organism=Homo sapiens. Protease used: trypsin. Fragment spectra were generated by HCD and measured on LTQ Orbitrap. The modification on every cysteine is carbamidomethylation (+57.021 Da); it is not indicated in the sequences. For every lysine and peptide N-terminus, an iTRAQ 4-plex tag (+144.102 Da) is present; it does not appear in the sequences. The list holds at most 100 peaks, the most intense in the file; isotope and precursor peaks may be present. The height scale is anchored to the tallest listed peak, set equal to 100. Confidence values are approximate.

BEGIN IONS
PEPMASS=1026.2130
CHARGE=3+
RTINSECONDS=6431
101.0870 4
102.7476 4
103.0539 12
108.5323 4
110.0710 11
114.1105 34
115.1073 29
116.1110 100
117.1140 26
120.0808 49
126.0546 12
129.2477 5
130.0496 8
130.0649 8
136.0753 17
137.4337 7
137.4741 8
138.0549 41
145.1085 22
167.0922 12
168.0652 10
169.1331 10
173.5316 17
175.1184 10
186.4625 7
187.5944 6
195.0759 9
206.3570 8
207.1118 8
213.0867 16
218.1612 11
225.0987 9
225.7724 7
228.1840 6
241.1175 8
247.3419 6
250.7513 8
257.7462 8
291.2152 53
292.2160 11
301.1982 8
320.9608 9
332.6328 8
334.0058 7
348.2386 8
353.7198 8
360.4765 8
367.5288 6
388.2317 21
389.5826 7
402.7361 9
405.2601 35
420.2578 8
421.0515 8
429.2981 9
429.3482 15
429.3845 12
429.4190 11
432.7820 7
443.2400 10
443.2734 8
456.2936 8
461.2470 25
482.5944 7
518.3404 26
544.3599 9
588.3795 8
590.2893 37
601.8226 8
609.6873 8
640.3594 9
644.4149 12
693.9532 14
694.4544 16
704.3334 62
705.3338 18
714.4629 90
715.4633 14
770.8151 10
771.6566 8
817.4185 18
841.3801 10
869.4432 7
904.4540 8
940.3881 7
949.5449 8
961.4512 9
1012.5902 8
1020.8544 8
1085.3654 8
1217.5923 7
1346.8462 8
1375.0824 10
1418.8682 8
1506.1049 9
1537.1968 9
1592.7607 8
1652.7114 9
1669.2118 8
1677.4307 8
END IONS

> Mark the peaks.
y1: 291.2152
y2: 405.2601
y3: 518.3404
y5: 714.4629
y7(2+): 544.3599
y9(2+): 644.4149
y10(2+): 693.9532
b3: 461.2470
b4: 590.2893
b5: 704.3334
b6: 817.4185
b7: 904.4540
y2-NH3: 388.2317
b3-H2O: 443.2400
a1: 218.1612
imm. F: 120.0808
imm. Y: 136.0753
intact tag: 145.1085
tag reporter: 114.1105
tag reporter: 115.1073
tag reporter: 116.1110
tag reporter: 117.1140
y1 isotope: 292.2160
y10(2+) isotope: 694.4544
b5 isotope: 705.3338
y5 isotope: 715.4633

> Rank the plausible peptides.
1. TSQENISFETMYDVLSTKPVLNK (confidence 0.99)